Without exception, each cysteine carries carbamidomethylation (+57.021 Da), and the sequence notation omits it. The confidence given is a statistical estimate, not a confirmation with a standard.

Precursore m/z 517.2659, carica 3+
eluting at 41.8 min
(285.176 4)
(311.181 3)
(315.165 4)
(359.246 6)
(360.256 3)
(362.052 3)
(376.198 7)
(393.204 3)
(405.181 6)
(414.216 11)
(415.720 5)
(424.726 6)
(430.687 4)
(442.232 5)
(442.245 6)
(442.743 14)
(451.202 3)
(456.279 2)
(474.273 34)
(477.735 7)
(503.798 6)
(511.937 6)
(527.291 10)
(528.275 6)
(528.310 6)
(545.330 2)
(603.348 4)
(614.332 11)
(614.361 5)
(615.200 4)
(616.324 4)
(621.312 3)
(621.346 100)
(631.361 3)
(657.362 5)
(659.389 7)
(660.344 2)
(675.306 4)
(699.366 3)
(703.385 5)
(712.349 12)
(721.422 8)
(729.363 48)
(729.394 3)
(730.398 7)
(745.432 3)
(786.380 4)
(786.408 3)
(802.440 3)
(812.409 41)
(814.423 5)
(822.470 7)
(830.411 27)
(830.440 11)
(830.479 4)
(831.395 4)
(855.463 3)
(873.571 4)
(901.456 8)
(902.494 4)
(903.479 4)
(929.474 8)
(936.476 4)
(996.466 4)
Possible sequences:
* RQELSDTVFDIAR (highly likely, 90%)
Elemental formula: C66H108N20O23
Precursor error: -8.9 ppm
Share of listed intensity explained: 57%
Bond coverage: 8 of 12
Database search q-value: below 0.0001
Observed mass: 1548.776 Da
Residues whose order the peaks leave open: R1-E3, I11-R13
Annotated peaks:
621.346,y5
729.363,b6
812.409,b7-H2O
474.273,y4
830.411,b7
712.349,b6-NH3
414.216,b3
614.332,b5
527.291,b4
929.474,b8
359.246,y3
703.385,y6-NH3
936.476,y8
311.181,y5 2+

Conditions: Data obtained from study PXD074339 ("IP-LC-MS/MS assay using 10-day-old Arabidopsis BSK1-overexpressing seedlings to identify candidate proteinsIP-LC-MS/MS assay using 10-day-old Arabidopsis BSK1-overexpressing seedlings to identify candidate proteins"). The sample was obtained from Arabidopsis thaliana. Experimental condition: material: seedlings; time: 10 days; extract: anti-GFP immunoprecipitation. Peptides were produced with trypsin as the protease. These are CID spectra acquired on timsTOF Pro.